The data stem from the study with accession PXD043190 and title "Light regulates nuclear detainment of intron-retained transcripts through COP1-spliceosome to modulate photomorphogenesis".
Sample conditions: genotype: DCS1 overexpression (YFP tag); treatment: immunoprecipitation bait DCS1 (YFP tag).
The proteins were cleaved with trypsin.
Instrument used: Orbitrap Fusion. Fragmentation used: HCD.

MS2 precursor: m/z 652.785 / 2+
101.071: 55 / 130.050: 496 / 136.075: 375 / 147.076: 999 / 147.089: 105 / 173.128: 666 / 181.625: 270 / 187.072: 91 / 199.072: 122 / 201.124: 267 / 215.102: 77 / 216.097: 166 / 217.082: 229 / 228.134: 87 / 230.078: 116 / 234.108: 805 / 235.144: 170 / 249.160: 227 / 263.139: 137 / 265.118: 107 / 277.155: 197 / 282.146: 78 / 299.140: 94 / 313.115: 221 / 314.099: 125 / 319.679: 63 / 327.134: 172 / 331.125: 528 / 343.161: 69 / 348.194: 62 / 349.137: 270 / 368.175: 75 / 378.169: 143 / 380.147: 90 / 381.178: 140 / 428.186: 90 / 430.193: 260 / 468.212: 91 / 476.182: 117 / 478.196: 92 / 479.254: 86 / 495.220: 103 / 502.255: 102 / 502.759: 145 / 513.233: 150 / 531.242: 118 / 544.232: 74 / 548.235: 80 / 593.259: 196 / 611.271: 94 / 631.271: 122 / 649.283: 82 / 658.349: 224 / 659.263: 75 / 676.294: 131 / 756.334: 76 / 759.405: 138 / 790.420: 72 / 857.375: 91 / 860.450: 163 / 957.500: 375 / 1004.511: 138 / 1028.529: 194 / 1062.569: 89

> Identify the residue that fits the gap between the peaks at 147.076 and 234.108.
The residue mass of serine (S) is 87.032, which matches the gap of 87.032.

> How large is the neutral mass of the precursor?
1303.555 Da, where the mass equals 2 times (m/z − 1.00728).

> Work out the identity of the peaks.
147.076 y1 +Q, 234.108 y2 +S, 349.137 y3 +D, 611.271 y5 +YV, 201.124 b2 +SL, 430.193 b4 +ND, 531.242 b5 +T, 857.375 b7 +YY, 130.050 y1-NH3, 216.097 y2-H2O, 217.082 y2-NH3, 331.125 y3-H2O, 593.259 y5-H2O, 756.334 y6-H2O, 513.233 b5-H2O, 676.294 b6-H2O, 173.128 a2, 215.102 internal-VD, 228.134 internal-LN, 230.078 internal-ND, 235.144 internal-YV-CO, 263.139 internal-YV, 265.118 internal-TY, 299.140 internal-YY-CO, 327.134 internal-YY, 343.161 internal-LND, 378.169 internal-YVD, 380.147 internal-DTY, 428.186 internal-TYY, 101.071 immonium Q, 136.075 immonium Y

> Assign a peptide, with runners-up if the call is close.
{"SLNDTYYVDSQ": "very high"}

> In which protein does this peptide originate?
Phenylalanine--tRNA ligase, chloroplastic/mitochondrial (At3g58140, Q94K73), residues 145 to 155; number of other genes with the same peptide: 1.

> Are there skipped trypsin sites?
None present.